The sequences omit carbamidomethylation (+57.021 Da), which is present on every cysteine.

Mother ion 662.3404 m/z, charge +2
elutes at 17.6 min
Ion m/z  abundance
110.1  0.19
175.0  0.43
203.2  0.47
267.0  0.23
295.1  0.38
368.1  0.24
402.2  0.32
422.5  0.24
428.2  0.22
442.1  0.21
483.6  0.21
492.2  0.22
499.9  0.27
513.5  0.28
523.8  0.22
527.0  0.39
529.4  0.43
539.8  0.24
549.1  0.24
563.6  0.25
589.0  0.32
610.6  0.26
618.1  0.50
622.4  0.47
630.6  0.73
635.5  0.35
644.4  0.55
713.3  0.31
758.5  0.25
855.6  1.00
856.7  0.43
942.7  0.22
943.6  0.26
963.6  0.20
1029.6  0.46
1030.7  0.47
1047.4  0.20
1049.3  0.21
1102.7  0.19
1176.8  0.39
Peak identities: 175.0 (y1); 295.1 (b2); 428.2 (y8++); 529.4 (y5); 589.0 (y11++); 758.5 (y7); 855.6 (y8); 856.7 (y8 M+1); 942.7 (y9); 963.6 (b9); 1029.6 (y10); 1176.8 (y11)
Best candidate: M(+15.99)FSSPTKPASVR
Est. probability: 99%
Lower-ranked matches: none in contention
Calculated mass: 1322.6653 Da; Error: +0.7 ppm; Bond coverage: 8 of 11; Neutral mass: 1322.666 Da; Residues whose order the peaks leave open: T6-K7, P8-A9, S10-V11

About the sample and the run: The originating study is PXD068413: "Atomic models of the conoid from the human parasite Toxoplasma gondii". Derived from Toxoplasma gondii. Enzymatic digestion was performed using trypsin. The mass spectrometer was Orbitrap Eclipse. Expect fragment mass errors of up to 0.5 m/z.